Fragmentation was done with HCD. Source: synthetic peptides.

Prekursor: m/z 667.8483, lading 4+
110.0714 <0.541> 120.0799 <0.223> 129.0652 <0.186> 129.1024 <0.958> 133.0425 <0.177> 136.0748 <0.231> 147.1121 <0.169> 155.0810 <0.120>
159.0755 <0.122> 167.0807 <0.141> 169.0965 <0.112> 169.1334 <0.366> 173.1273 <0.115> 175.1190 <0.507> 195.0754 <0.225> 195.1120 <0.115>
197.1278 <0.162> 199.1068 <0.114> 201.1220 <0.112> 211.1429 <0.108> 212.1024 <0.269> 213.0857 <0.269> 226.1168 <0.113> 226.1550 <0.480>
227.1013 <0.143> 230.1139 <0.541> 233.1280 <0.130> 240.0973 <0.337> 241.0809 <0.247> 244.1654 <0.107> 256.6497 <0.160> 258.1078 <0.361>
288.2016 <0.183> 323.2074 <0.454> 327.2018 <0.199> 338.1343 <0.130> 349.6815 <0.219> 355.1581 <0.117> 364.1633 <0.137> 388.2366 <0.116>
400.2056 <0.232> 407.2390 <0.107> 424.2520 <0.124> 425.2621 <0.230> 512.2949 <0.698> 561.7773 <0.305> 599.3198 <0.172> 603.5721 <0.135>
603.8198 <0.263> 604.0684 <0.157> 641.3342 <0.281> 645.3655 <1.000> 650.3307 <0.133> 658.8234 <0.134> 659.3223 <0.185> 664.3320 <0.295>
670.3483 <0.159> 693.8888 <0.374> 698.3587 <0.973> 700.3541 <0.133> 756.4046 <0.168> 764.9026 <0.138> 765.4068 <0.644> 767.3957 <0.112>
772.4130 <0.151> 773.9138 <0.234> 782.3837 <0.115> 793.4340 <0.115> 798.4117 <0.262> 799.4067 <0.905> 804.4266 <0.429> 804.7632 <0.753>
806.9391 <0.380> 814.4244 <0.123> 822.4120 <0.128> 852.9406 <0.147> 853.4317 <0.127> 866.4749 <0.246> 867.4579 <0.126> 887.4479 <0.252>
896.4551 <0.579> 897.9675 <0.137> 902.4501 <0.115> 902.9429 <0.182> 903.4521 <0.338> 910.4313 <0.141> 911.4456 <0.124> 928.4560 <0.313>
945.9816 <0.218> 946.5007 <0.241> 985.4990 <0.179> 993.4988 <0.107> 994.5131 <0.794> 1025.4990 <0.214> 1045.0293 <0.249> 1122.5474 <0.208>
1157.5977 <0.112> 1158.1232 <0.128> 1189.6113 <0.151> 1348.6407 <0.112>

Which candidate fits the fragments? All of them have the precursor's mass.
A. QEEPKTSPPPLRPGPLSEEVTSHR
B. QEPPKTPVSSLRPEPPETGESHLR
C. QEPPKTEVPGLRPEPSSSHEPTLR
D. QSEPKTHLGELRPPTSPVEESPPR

Candidate B. b and y ions with a match: 4 for A, 25 for B, 8 for C and 3 for D.

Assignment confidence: confident, 99%
Ion assignments:
ion	m/z
y6	698.3587
y7	799.4067
y18(2+)	994.5131
y22(3+) iso1	804.7632
y4	512.2949
b14-NH3(2+)	765.4068
y16(2+)	896.4551
immonium H	110.0714
a2	230.1139
y1	175.1190
PK internal	226.1550
PPK internal	323.2074
y22(3+)	804.4266
PV-CO internal	169.1334
b2	258.1078
b2-H2O	240.0973
y8	928.4560
y10(2+)	561.7773
b6-NH3	664.3320
y5	641.3342
y22(4+) iso1	603.8198
y16-H2O(2+)	887.4479
y19(2+)	1045.0293
b2-NH3	241.0809
b9-H2O	946.5007
b14(2+)	773.9138
y7(2+)	400.2056
y3	425.2621
y6(2+)	349.6815
y17(2+)	945.9816
y9	1025.4990
y10	1122.5474
PKT internal	327.2018
y2	288.2016
y18-H2O(2+)	985.4990
PV internal	197.1278
y4(2+)	256.6497
y22(4+) iso2	604.0684
y15(2+)	852.9406
EP internal	227.1013
y8-H2O	910.4313
b14-H2O(2+)	764.9026
y22(4+)	603.5721
b3-NH3	338.1343
PPKT internal	424.2520
TG internal	159.0755
b3	355.1581
PP internal	195.1120
SL-CO internal	173.1273
y7-NH3	782.3837
TP internal	199.1068
SL internal	201.1220
y21(2+)	1157.5977
y12	1348.6407